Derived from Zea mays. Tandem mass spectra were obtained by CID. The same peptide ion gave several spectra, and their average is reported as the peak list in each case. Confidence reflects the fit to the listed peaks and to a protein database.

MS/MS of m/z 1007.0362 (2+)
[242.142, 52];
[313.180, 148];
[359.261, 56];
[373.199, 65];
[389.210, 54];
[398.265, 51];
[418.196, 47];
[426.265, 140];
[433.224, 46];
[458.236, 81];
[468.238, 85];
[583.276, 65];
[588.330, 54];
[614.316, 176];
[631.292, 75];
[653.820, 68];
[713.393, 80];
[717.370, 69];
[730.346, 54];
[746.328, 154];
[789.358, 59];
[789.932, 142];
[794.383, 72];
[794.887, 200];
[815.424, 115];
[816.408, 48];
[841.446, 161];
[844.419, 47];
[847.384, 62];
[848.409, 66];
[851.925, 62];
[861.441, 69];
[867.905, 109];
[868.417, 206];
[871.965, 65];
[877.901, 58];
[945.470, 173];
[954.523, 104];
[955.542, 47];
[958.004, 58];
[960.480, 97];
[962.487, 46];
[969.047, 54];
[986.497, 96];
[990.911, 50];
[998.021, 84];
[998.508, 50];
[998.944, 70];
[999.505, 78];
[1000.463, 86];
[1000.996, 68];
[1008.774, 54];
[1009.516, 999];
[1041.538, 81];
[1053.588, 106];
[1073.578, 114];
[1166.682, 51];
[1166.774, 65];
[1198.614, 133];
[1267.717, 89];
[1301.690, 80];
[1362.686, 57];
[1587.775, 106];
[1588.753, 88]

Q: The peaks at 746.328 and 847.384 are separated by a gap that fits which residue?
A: The difference is 101.056, which corresponds to threonine (T), residue mass 101.048.

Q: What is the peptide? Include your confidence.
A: {"GVDYPDVTLVIQVGVPADR": "confident"}

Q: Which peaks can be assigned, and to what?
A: y4 458.24, y6 614.32, y7 713.39, b7 746.33, y15++ 789.93, y8 841.45, b8 847.38, y9 954.52, b9 960.48, precursor-H2O++ 998.02, precursor-NH3++ 998.51, b10-H2O 1041.54, y10 1053.59, y11 1166.68, y12 1267.72

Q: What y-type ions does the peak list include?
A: y4, y6, y7, y8, y9, y10, y11, y12 and y15.